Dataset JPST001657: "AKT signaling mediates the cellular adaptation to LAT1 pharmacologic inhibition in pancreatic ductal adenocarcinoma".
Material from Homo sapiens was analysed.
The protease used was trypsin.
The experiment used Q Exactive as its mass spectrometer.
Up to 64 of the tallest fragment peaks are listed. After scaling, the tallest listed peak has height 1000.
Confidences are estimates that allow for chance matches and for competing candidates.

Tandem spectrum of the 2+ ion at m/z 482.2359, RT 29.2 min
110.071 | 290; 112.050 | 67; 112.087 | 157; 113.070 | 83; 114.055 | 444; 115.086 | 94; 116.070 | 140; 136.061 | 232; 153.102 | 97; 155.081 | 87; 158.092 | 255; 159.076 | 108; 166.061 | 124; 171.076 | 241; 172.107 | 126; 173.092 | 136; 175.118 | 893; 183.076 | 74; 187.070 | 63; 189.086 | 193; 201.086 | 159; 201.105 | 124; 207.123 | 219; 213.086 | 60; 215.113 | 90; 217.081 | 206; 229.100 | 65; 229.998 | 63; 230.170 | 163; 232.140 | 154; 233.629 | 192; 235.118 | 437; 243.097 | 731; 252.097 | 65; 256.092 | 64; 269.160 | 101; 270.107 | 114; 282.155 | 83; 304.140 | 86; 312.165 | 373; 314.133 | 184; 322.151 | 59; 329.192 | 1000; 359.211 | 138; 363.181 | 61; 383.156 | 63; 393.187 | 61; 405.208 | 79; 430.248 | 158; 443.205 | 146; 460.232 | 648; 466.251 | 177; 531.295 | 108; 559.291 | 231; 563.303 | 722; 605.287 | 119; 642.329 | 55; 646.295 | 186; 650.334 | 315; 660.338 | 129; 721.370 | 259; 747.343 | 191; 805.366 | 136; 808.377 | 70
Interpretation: (+42.01)-AEASPHPGR
Confidence: 0.99
Modified residues: acetylation on the N-terminus; Elemental formula: C40H62N14O14; Calculated mass: 962.4570 Da; Precursor error: +0.3 ppm; Share of listed intensity explained: 61%; Backbone bonds with an ion: 8 of 8; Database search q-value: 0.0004; Protein match: E3 ubiquitin-protein ligase RNF126 (RNF126, Q9BV68); Location: 2-10; Measured neutral mass: 962.457 Da; Order taken from the database: none
Fragment annotation: 329.192 = y3, 175.118 = y1, 243.097 = b2, 563.303 = y5, 114.055 = b1, 235.118 = internal PH, 312.165 = y3-NH3, 650.334 = y6, 110.071 = immonium H, 721.370 = y7, 158.092 = y1-NH3, 207.123 = internal PH-CO, 233.629 = y4(2+), 314.133 = b3, 466.251 = y4, 201.086 = internal EA, 112.087 = immonium R-NH3, 232.140 = y2, 173.092 = internal EA-CO, 159.076 = internal AS, 215.113 = y2-NH3, 155.081 = internal PG, 304.140 = internal SPH-H2O, 282.155 = y5(2+), 183.076 = internal EA-H2O, 383.156 = b4-H2O, 393.187 = internal ASPH, 322.151 = internal SPH